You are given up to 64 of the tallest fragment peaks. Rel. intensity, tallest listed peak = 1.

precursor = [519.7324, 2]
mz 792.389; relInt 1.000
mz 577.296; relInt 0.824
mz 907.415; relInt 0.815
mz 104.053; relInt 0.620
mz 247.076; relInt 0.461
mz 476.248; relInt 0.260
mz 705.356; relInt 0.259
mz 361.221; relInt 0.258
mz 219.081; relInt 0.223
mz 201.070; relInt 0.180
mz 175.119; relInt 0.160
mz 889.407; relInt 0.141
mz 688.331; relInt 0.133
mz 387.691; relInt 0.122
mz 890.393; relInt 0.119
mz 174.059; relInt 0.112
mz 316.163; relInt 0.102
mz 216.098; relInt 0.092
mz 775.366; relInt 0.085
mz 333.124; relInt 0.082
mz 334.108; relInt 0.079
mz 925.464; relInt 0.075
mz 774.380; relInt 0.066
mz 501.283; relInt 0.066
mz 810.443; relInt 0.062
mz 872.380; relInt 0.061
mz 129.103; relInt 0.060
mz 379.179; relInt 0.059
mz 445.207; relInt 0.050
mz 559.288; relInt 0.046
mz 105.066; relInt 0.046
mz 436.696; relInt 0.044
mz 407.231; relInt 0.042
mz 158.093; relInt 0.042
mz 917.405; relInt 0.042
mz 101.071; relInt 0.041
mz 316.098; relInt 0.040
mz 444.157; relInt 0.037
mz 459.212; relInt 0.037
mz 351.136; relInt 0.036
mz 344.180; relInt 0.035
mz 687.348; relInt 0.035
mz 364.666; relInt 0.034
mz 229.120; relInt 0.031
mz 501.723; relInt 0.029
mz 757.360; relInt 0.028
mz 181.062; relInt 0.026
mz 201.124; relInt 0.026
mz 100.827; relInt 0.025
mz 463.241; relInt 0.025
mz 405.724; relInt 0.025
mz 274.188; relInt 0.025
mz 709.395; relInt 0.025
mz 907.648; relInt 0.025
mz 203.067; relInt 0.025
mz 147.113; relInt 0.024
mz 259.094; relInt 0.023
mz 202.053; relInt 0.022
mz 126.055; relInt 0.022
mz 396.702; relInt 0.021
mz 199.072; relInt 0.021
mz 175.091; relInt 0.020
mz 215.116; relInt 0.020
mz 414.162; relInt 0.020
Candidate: MDSQTDSVR
P(correct): 99%
Formula: C39H67N13O18S | Theoretical neutral mass: 1037.4448 Da | Share of listed intensity explained: 79% | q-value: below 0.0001 | Source protein: Copper-translocating P-type ATPase (DVU_2324, Q729M6) | Measured neutral mass: 1037.450 Da | Order not fixed by the main ion series: none
Annotated peaks:
101.071  immonium Q
104.053  immonium M
158.093  y1-NH3
175.119  y1
203.067  internal DS
216.098  internal SQ
219.081  a2
247.076  b2
274.188  y2
316.098  b3-H2O
334.108  b3
361.221  y3
387.691  y7-H2O++
396.702  y7++
444.157  b4-H2O
445.207  y8-H2O++
476.248  y4
559.288  y5-H2O
577.296  y5
687.348  y6-H2O
688.331  y6-NH3
705.356  y6
774.380  y7-H2O
775.366  y7-NH3
792.389  y7
889.407  y8-H2O
890.393  y8-NH3
907.415  y8

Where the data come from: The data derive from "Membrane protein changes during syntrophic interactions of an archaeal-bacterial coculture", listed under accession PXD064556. The study covers Nitratidesulfovibrio vulgaris str. Hildenborough and Methanococcus maripaludis S2. Conditions of this sample: material: whole cells; medium: CCMA medium, anaerobic, 37 °C; time: stationary phase. For digestion, trypsin was used. Data were collected with HCD fragmentation on Orbitrap Exploris 480.